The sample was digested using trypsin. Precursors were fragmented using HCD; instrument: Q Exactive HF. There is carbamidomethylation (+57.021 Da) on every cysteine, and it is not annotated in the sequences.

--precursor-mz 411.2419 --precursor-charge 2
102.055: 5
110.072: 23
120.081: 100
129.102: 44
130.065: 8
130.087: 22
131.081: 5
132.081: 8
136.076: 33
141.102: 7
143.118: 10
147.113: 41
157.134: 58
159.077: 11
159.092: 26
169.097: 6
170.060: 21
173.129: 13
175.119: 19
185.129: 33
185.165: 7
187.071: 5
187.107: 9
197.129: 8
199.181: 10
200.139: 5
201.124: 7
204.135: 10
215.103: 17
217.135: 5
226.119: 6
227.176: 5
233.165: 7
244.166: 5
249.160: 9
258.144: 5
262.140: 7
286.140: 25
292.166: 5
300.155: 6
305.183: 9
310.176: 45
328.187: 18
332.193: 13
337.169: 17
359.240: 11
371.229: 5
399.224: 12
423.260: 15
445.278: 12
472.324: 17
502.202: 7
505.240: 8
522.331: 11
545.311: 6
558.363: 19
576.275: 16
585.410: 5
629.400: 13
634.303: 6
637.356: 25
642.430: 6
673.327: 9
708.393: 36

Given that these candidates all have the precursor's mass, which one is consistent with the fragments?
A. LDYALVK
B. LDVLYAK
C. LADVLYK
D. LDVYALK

Answer: C

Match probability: 0.99
Labelled peaks:
- a2, 157.134
- y2, 310.176
- y1-18, 129.102
- y1, 147.113
- y6, 708.393
- b2, 185.129
- Y immonium, 136.076
- internal ADV, 286.140
- y5, 637.356
- y1-17, 130.087
- internal DVL, 328.187
- y3, 423.260
- b4, 399.224
- y4, 522.331
- b3, 300.155
- y2-18, 292.166
- a4, 371.229